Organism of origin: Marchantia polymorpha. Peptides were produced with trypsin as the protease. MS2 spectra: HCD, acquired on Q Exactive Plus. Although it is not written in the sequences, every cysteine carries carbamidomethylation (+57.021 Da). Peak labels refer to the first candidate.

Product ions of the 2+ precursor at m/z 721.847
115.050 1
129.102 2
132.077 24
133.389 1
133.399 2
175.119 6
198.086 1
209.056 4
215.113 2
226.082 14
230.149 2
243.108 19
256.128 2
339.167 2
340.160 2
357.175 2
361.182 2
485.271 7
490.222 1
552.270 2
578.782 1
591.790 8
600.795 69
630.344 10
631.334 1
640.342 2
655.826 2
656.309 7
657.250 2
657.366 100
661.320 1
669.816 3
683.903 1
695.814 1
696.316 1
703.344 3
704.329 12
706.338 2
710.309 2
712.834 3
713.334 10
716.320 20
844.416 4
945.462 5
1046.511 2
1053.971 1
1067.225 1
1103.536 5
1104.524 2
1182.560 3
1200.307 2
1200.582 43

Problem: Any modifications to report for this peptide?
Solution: Modifications to report: none.

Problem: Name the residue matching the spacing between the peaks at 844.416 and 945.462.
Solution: The interval measures 101.046 and matches threonine (T), residue mass 101.048.

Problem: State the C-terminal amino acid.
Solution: Arginine, R.

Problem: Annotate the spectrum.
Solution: 175.12 -> y1 +R; 361.18 -> y3 +GE; 490.22 -> y4 +E; 716.32 -> y6 +PE; 844.42 -> y7 +K; 945.46 -> y8 +T; 1046.51 -> y9 +T; 1103.54 -> y10 +G; 552.27 -> y10^2; 1200.58 -> y11 +P; 600.80 -> y11^2; 243.11 -> b2 +NQ; 340.16 -> b3 +P; 591.79 -> y11-18^2; 656.31 -> y12-17^2; 226.08 -> b2-17; 215.11 -> a2; 712.83 -> p-18^2; 713.33 -> p-17^2; 230.15 -> internal TK; 256.13 -> internal PGT; 357.18 -> internal PGTT; 485.27 -> internal PGTTK

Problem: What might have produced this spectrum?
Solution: NQPGTTKPEEGER
Estimated probability: 99%
Other possibilities: nothing close

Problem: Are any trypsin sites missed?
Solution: There are none.

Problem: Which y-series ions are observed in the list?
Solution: y1, y3, y4, y6, y7, y8, y9, y10 and y11.

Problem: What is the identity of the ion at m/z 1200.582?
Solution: m/z 1200.582: y11, the last 11 residues (PGTTKPEEGER), charge 1+.